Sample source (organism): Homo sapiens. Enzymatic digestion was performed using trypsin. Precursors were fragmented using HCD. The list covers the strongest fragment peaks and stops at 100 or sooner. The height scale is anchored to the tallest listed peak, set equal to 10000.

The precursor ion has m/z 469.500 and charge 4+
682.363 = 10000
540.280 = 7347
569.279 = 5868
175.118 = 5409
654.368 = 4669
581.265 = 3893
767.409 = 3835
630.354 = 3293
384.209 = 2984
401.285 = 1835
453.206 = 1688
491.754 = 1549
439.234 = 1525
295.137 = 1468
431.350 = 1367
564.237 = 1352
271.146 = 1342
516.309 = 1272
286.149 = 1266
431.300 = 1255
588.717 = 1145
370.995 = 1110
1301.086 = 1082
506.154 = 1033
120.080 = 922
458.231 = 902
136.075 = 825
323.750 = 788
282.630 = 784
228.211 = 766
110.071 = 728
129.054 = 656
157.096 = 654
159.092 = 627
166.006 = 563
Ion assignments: 175.118 is y1 +R, 401.285 is y3 +II, 516.309 is y4 +D, 630.354 is y5 +N, 767.409 is y6 +H, 384.209 is y6(2+), 491.754 is y8(2+) +SQ, 540.280 is y9(2+) +P, 286.149 is b2 +RE, 569.279 is b4 +PW, 682.363 is b5 +L, 439.234 is y7-18(2+), 654.368 is a5, 110.071 is immonium H, 159.092 is immonium W
Best hit: REPWLLPSQHNDIIR via the M+1 peak (0.90)
Chemical formula: C84H132N26O23
Intensity explained: 69%
Bond coverage: 10 of 14
Neutral mass: 1873.971 Da (M+1 peak)
Stretches of unproven order: R1-E2, P3-W4, S8-Q9